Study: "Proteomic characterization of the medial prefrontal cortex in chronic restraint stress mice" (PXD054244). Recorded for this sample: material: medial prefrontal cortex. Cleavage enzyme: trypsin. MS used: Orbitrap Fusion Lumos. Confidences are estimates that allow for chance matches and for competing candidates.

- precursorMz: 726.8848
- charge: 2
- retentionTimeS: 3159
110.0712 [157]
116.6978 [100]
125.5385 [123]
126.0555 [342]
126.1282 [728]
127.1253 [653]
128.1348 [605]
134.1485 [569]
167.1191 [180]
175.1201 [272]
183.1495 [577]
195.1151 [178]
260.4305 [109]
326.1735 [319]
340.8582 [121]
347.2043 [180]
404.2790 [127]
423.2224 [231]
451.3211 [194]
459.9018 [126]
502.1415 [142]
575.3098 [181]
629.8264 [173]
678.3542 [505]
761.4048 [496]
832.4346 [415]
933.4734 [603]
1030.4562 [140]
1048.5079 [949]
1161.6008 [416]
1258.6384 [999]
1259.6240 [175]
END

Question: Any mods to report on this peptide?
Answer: No modification to report.

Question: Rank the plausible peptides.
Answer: {"PPPLDTAWVEATR": 0.90}

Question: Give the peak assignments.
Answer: 1258.6384 = y11, 1048.5079 = y9, 933.4734 = y8, 678.3542 = y12^2, 761.4048 = y6, 1161.6008 = y10, 832.4346 = y7, 326.1735 = internal PLD, 175.1201 = y1, 423.2224 = internal PPLD, 575.3098 = y5, 347.2043 = y3, 167.1191 = a2, 195.1151 = b2, 629.8264 = y11^2